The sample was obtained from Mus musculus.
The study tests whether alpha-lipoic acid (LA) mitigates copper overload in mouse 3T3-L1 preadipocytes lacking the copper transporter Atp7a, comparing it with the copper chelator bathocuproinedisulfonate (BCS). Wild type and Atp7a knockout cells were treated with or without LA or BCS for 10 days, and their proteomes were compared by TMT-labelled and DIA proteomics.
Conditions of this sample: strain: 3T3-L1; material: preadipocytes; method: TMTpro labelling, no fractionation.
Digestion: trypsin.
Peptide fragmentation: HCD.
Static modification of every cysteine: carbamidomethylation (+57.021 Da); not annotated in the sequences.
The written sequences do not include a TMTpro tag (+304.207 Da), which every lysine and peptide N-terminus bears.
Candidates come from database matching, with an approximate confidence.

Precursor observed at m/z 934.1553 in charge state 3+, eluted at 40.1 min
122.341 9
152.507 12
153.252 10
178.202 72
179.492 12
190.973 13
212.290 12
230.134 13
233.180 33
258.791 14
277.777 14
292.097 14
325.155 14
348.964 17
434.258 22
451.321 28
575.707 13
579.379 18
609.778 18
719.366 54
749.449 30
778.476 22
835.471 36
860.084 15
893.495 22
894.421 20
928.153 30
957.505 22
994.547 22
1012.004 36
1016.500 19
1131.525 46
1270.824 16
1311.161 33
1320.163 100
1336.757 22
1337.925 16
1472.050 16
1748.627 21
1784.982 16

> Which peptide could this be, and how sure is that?
DANNPAEN[+0.9840]GDAKTDQAQK (very high)

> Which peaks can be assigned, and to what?
y1 = 451.321, y2 = 579.379, b4 = 719.366, y8^2 = 749.449, y4 = 778.476, y10^2 = 835.471, y5 = 893.495, p-H2O^3 = 928.153, y12^2 = 957.505, y6 = 994.547, b14^2 = 1012.004, b7 = 1016.500, b8 = 1131.525, y11 = 1784.982